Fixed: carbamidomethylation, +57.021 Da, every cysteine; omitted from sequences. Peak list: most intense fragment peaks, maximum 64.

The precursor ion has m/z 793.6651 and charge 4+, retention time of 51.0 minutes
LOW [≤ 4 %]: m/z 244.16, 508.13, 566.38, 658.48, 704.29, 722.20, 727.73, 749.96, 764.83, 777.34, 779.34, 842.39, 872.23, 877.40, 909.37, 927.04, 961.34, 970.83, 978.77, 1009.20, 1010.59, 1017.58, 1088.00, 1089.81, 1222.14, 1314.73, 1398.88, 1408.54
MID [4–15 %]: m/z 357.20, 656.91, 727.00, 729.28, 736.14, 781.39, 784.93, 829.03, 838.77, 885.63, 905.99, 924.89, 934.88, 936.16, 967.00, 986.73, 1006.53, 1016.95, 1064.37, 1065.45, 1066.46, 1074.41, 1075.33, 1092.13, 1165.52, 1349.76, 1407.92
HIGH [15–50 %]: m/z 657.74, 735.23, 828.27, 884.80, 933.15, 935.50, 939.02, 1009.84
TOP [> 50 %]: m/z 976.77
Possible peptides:
1) GPPVATT(+79.97)PPLPPHLSAEETPLFLADSVIPK - 0.40
2) GPPVATTPPLPPHLS(+79.97)AEETPLFLADSVIPK - 0.15
3) GPPVAT(+79.97)TPPLPPHLSAEETPLFLADSVIPK - 0.15
4) GPPVATTPPLPPHLSAEET(+79.97)PLFLADSVIPK - 0.10
Identified fragments under the best match: 244.16 y2; 357.20 y3; 658.48 y6; 704.29 b7; 729.28 y7; 842.39 y8; 935.50 y26-H2O+++ or y26-NH3+++; 986.73 b20-H3PO4++; 1010.59 b11-H3PO4; 1092.13 b21++; 1165.52 b22++; 1222.14 b23++; 1349.76 b26-H2O++; 1407.92 b27++

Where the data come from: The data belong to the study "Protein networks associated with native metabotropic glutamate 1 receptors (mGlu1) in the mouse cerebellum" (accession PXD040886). Derived from Mus musculus. The peptides come from proteins digested with trypsin. Fragmentation: CID; instrument: LTQ Orbitrap. Fragment m/z values are accurate only to about 0.5.